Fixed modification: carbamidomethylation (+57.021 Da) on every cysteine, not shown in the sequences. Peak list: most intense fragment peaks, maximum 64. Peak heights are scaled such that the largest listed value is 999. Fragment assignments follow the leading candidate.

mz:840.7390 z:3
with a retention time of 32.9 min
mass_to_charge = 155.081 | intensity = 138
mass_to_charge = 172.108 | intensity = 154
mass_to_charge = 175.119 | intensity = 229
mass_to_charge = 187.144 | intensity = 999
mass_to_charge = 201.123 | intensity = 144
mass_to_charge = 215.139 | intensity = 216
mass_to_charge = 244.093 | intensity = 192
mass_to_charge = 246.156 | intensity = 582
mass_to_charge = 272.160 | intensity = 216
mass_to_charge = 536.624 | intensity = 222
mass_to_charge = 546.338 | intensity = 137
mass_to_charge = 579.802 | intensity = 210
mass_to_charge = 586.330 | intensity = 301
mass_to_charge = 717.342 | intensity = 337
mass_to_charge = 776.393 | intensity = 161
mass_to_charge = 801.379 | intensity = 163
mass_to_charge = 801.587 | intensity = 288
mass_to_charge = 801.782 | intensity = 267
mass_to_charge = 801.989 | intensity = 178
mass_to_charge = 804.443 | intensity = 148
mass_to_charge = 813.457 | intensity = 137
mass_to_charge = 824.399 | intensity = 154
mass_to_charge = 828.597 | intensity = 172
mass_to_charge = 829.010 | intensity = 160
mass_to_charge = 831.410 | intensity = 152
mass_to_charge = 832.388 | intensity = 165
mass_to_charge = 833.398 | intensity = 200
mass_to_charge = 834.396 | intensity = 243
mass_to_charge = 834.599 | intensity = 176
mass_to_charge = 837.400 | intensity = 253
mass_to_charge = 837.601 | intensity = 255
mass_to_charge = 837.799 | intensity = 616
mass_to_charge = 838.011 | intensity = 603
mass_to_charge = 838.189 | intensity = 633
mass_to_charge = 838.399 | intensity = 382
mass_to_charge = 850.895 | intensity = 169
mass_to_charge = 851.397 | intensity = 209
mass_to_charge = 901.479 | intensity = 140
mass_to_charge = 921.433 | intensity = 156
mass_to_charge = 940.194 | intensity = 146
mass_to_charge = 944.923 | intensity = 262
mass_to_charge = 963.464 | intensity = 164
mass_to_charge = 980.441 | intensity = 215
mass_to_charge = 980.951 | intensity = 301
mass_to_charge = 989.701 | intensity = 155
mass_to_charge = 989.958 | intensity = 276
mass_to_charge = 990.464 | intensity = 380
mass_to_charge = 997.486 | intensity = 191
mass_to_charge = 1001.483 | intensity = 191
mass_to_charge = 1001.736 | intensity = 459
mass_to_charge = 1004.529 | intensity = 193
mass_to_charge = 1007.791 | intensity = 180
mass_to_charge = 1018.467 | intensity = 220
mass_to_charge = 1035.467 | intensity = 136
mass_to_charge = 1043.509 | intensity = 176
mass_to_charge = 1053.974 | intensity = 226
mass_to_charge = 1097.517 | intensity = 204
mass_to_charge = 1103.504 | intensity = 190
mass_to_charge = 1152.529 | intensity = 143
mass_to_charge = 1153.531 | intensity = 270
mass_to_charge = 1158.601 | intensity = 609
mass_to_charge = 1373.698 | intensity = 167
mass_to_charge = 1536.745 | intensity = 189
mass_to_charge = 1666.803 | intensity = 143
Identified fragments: 804.443 = y(7), 1158.601 = y(10), 579.802 = y(10)++, 1373.698 = y(12), 1536.745 = y(13), 833.398 = y(14)++, 963.464 = y(16)++, 1153.531 = y(19)++, 215.139 = b(2), 272.160 = b(3), 824.399 = y(14)-H2O++, 837.400 = b(7)-H2O, 187.144 = a(2)
Candidates, best first:
1. TLGYCFIEYNTPQEAELSKEK: 90%
Chemical formula: C112H170N26O38S
Theoretical neutral mass: 2519.1890 Da
Share of listed intensity explained: 24%
Bond coverage: 8 of 20
Order taken from the database: T1-L2, Y4-C5, F6-I7, N10-T11, P12-E14, A15-K21

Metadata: The sample analysed here came from Nicotiana benthamiana. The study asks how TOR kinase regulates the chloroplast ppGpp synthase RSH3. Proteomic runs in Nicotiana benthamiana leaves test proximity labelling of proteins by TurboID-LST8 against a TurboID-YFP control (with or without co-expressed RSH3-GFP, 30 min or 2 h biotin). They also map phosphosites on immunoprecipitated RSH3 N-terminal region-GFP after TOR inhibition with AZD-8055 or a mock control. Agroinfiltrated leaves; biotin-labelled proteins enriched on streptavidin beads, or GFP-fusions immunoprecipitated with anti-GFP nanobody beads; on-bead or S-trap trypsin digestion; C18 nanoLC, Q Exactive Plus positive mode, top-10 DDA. Sample conditions: material: leaf; treatment: vehicle (DMSO). The digesting enzyme was trypsin. Fragmentation was carried out by HCD.